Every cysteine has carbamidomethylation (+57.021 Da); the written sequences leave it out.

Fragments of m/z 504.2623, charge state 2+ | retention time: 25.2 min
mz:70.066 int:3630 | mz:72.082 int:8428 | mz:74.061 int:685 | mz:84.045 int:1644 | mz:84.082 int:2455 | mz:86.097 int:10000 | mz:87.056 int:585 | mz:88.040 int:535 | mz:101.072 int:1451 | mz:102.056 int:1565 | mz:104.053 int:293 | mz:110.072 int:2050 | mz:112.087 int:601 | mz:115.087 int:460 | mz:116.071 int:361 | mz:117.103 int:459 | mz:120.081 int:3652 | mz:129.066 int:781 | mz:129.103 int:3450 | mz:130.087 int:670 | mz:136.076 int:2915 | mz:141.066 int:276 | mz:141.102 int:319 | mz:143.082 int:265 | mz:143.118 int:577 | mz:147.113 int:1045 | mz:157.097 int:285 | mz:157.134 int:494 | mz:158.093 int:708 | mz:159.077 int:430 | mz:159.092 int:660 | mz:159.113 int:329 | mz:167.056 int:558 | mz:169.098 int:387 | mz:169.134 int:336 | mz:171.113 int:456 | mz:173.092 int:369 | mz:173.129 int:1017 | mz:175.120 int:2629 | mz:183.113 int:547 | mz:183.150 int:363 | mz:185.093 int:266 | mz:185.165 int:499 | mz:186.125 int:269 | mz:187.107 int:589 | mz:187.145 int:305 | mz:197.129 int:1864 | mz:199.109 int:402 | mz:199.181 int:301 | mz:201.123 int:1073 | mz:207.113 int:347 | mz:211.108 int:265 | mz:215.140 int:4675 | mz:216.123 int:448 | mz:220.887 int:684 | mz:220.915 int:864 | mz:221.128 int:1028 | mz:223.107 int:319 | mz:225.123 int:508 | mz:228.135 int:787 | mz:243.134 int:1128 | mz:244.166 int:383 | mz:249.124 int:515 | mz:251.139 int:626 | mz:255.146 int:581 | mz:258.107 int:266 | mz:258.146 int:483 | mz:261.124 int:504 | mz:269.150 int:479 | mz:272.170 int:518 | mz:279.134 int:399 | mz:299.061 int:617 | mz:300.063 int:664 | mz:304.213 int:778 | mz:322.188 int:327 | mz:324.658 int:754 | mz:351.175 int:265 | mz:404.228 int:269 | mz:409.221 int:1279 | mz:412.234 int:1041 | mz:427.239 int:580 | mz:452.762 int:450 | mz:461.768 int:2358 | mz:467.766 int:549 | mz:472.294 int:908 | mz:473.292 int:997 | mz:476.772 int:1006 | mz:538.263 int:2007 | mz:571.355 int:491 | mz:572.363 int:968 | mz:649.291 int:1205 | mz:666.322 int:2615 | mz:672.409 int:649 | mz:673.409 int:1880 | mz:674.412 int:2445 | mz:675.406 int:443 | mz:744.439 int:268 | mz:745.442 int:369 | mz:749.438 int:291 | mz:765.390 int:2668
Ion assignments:
m/z 175.120: y1
m/z 322.188: y2
m/z 409.221: y3
m/z 538.263: y4
m/z 666.322: y5
m/z 765.390: y6
m/z 243.134: b2
m/z 158.093: y1-NH3
m/z 261.124: y4-NH3²⁺
m/z 649.291: y5-NH3
m/z 324.658: y5-H2O²⁺
m/z 225.123: b2-H2O
m/z 102.056: a1
m/z 215.140: a2
m/z 228.135: int(VQ)
m/z 258.107: int(QE)
m/z 72.082: V immonium
m/z 84.045: E-H2O immonium
m/z 86.097: L/I immonium
m/z 101.072: Q immonium
m/z 112.087: R-NH3 immonium
m/z 120.081: F immonium
Best match: EIVQESFR
Estimated confidence: 99%
PTMs: none
Chemical formula: C44H70N12O15
Precursor error: +1.7 ppm
Share of listed intensity explained: 45%
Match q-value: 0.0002
Order not fixed by the main ion series: E1-I2

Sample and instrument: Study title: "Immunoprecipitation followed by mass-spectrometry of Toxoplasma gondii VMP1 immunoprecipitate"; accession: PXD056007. The sample comes from Toxoplasma gondii RH. Sample details: strain: RH TIR1; material: tachyzoites grown in human foreskin fibroblasts; genotype: VMP1 auxin-inducible degron, HA-tagged; treatment: no auxin (IAA); time: 48 h post-infection; extract: anti-HA immunoprecipitate. Proteolysis was carried out with trypsin. Data were collected with HCD fragmentation on Q Exactive HF.